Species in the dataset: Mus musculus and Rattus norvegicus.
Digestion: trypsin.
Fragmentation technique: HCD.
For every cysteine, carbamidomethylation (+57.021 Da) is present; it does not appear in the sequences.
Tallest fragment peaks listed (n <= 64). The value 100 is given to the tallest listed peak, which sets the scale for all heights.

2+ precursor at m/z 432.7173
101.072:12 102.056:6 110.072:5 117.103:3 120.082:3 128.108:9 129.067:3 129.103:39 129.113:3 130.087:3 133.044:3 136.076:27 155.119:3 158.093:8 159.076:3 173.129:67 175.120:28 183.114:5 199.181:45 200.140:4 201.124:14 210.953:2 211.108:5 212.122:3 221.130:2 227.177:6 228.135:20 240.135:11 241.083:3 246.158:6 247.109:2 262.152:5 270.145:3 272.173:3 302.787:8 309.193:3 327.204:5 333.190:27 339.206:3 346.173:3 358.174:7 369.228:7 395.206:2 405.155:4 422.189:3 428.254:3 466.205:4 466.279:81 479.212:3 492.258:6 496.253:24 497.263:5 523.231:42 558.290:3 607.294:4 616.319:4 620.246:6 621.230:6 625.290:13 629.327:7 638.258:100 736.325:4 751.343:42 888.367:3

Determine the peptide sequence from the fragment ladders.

Precursor record: m/z 432.7173 | charge 2+ | neutral mass 863.420 Da.

In the y series, reading runs from the C-terminus and begins at water plus a proton (19.018):
y1 175.120: +156.102 = R
y2 262.152: +87.032 = S
y4 523.231: +261.079 = a gap consistent with C(+57.02) + T, or M(+15.99) + N
y5 638.258: +115.027 = D
y6 751.343: +113.085 = L/I
Between the last y ion and the whole peptide (MH+): 113.08 = L/I

These steps get as far as LLD(261.079 Da)SR, leaving the gaps open. I and L are not distinguished.

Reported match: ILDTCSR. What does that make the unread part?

261.079: TC[Carbamidomethyl], 261.078 by calculation
Whole peptide: calculated 863.417 Da, measured 863.420.

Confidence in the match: 95%
Could also be: LLDTCSR, probability 5%
Assigned peaks, taking the likeliest candidate: [(638.258, "y5"), (199.181, "a2"), (523.231, "y4"), (751.343, "y6"), (175.120, "y1"), (158.093, "y1-NH3"), (621.230, "y5-NH3"), (227.177, "b2"), (620.246, "y5-H2O"), (262.152, "y2"), (405.155, "y3-NH3"), (129.113, "immonium R"), (133.044, "immonium C(cam)")]